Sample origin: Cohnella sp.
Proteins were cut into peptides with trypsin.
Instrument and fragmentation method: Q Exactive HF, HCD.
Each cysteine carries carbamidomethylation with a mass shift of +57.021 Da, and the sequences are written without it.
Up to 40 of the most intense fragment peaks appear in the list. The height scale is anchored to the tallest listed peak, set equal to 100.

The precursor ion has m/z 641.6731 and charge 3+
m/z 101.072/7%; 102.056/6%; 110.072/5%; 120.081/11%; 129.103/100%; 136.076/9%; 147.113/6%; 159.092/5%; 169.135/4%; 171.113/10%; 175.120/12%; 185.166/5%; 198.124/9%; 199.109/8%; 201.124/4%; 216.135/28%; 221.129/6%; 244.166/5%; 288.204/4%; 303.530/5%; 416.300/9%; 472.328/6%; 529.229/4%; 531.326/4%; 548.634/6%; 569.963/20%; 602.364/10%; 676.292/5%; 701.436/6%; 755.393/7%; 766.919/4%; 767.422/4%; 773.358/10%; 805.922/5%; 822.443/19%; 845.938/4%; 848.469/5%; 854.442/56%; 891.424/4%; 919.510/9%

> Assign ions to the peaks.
{"y1": 175.120, "y2": 288.204, "y3": 416.300, "y4": 531.326, "y5": 602.364, "y6": 701.436, "y7": 848.469, "y8": 919.510, "y13²⁺": 755.393, "y14²⁺": 805.922, "y15²⁺": 854.442, "y15³⁺": 569.963, "b2": 216.135, "b8": 891.424, "y15-CH4SO²⁺": 822.443, "y15-NH3²⁺": 845.938, "b2-H2O": 198.124, "b2-NH3": 199.109, "VA internal": 171.113, "PTNSE internal": 529.229, "PTNSEF internal": 676.292, "imm E": 102.056, "imm F": 120.081}

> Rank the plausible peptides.
SKPTNSEFIAM(+15.99)VADKLR 0.99